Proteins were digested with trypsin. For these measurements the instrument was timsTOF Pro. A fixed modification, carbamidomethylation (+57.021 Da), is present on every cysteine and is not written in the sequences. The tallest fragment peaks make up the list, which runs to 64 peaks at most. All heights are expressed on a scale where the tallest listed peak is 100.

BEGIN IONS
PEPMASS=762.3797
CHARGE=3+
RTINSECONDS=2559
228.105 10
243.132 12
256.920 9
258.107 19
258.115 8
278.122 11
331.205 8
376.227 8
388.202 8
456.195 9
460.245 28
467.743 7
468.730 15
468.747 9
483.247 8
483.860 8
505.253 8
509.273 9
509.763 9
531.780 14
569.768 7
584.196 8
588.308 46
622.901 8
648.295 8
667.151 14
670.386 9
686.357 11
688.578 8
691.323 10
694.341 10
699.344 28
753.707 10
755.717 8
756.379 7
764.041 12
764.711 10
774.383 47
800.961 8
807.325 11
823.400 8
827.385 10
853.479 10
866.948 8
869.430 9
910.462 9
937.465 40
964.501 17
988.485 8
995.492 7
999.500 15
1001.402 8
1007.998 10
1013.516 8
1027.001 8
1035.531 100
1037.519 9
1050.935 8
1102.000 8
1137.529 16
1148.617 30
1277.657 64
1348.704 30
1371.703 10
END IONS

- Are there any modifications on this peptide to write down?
  No, there is none to report.

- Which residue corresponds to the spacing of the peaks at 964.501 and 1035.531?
  The spacing of 71.030 matches alanine (A), whose residue mass is 71.037.

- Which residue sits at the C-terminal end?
  Residue: arginine (R).

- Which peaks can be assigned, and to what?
  m/z 331.205: y3
m/z 460.245: y4
m/z 588.308: y5
m/z 774.383: y6
m/z 937.465: y7
m/z 1137.529: y9
m/z 376.227: b3
m/z 699.344: b6
m/z 964.501: b9
m/z 1035.531: b10
m/z 1148.617: b11
m/z 1277.657: b12
m/z 1348.704: b13
m/z 756.379: b14^2
m/z 243.132: int(IE)
m/z 258.107: int(QE)

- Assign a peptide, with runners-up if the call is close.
  1. YVIHADPPAAIEAYWQEVGR	secure

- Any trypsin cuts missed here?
  No missed sites.

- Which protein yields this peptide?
  DNA helicase RecQ (CCNA_03578, A0A0H3CDG4), residues 308 to 327.